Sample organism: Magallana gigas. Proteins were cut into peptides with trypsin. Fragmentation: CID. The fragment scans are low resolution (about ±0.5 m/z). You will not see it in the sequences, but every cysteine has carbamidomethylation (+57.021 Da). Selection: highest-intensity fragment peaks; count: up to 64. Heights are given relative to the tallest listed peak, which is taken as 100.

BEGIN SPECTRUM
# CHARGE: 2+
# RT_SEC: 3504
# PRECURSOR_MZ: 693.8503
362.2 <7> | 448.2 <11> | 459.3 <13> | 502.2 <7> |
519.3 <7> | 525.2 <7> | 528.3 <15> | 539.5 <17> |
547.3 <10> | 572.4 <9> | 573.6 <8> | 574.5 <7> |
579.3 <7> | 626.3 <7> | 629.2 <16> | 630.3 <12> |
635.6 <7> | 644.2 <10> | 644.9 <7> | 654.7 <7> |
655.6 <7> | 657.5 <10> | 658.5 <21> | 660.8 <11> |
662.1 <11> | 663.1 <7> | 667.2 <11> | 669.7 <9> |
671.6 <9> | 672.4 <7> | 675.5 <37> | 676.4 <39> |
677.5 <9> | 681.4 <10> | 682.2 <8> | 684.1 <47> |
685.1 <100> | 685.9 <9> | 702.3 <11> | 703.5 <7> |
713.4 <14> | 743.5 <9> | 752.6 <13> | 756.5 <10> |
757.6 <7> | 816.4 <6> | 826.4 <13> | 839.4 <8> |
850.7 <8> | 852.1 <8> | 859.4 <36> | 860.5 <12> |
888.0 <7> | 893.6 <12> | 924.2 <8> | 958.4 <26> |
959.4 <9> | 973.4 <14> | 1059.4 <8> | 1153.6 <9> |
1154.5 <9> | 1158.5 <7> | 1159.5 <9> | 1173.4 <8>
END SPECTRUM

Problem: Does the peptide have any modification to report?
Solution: Modified: yes (oxidation on M5).

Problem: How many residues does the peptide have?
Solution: The peptide has 12 residues.

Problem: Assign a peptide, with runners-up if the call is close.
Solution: VNSLM[+15.9949]LSTYSQK
Confidence: 99%
Alternatives: none close

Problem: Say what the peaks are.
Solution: 362.2 = y3; 525.2 = y4; 626.3 = y5; 685.1 = prec-H2O^2; 713.4 = y6; 826.4 = y7; 973.4 = y8; 1173.4 = y10

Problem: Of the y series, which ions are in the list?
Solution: y3, y4, y5, y6, y7, y8 and y10.

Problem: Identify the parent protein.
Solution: Serine protease K12H4.7 (A0A8W8ITB1), residues 326 to 337; it is shared, with other genes numbering 3.

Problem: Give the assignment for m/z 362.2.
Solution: The peak at m/z 362.2 is y3: the last 3 residues (SQK), charge 1+.